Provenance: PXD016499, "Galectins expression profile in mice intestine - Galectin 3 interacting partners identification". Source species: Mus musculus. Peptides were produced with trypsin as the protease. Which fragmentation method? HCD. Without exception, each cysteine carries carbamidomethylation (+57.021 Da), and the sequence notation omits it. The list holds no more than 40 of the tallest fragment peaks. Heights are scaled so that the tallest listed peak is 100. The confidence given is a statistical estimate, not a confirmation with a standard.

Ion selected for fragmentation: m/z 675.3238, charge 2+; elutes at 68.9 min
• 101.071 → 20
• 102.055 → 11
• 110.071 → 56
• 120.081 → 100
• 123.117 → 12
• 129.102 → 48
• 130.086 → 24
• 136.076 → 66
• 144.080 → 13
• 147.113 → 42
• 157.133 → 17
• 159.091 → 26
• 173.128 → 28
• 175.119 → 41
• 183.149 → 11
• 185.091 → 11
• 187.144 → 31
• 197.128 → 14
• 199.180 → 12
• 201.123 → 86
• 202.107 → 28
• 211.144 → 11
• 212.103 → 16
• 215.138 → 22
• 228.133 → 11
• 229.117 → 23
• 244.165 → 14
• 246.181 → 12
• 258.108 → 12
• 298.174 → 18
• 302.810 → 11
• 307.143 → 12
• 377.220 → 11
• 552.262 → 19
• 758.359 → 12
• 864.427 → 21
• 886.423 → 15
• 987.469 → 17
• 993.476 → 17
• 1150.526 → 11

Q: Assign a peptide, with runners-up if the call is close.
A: DIQEGADMLMVK
Chance of being right: 99%

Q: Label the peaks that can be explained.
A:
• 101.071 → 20 [imm. Q]
• 102.055 → 11 [imm. E]
• 110.071 → 56 [none]
• 120.081 → 100 [none]
• 123.117 → 12 [none]
• 129.102 → 48 [y1-H2O]
• 130.086 → 24 [y1-NH3]
• 136.076 → 66 [none]
• 144.080 → 13 [none]
• 147.113 → 42 [y1]
• 157.133 → 17 [none]
• 159.091 → 26 [none]
• 173.128 → 28 [none]
• 175.119 → 41 [none]
• 183.149 → 11 [none]
• 185.091 → 11 [none]
• 187.144 → 31 [none]
• 197.128 → 14 [none]
• 199.180 → 12 [none]
• 201.123 → 86 [a2]
• 202.107 → 28 [none]
• 211.144 → 11 [none]
• 212.103 → 16 [none]
• 215.138 → 22 [none]
• 228.133 → 11 [none]
• 229.117 → 23 [b2]
• 244.165 → 14 [none]
• 246.181 → 12 [y2]
• 258.108 → 12 [internal-EGA]
• 298.174 → 18 [none]
• 302.810 → 11 [none]
• 307.143 → 12 [none]
• 377.220 → 11 [y3]
• 552.262 → 19 [y10-H2O^2]
• 758.359 → 12 [none]
• 864.427 → 21 [y8]
• 886.423 → 15 [none]
• 987.469 → 17 [none]
• 993.476 → 17 [y9]
• 1150.526 → 11 [none]